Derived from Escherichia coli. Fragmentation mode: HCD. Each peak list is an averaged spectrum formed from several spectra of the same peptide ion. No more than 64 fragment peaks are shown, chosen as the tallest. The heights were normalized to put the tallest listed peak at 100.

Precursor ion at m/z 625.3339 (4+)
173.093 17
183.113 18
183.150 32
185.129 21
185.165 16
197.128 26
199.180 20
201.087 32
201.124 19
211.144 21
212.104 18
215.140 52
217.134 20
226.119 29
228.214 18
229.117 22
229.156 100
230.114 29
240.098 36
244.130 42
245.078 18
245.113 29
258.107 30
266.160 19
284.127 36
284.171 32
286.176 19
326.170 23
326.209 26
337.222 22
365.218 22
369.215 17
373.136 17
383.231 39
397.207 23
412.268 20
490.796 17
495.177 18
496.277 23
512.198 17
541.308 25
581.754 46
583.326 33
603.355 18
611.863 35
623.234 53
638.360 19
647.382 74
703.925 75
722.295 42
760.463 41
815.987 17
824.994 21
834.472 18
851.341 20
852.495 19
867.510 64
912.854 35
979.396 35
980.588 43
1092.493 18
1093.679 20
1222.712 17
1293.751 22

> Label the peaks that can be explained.
284.171: y(2); 412.268: y(3); 541.308: y(4); 867.510: y(7); 980.588: y(8); 490.796: y(8)^2+; 1093.679: y(9); 365.218: y(9)^3+; 1222.712: y(10); 611.863: y(10)^2+; 1293.751: y(11); 647.382: y(11)^2+; 703.925: y(12)^2+; 760.463: y(13)^2+; 495.177: b(4); 623.234: b(5); 722.295: b(6); 851.341: b(7); 979.396: b(8); 1092.493: b(9); 266.160: y(2)-H2O; 603.355: y(10)-NH3^2+; 638.360: y(11)-H2O^2+; 815.987: y(14)-NH3^2+; 173.093: int(AE-CO); 185.129: int(LA); 201.087: int(AE); 201.124: int(VE-CO); 229.117: int(VE); 230.114: int(EQ-CO); 240.098: int(EQ-H2O); 245.078: int(DE); 258.107: int(EQ); 373.136: int(DEQ)

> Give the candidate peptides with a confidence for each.
YSDEQVEQLLAELLNVLEKHK
Confidence in the match: almost certain

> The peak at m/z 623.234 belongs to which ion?
The m/z 623.234 peak is b(5), meaning the first 5 residues (YSDEQ), charge 1+.

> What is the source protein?
UPF0352 protein YejL (yejL, P0AD24), residues 7 to 27.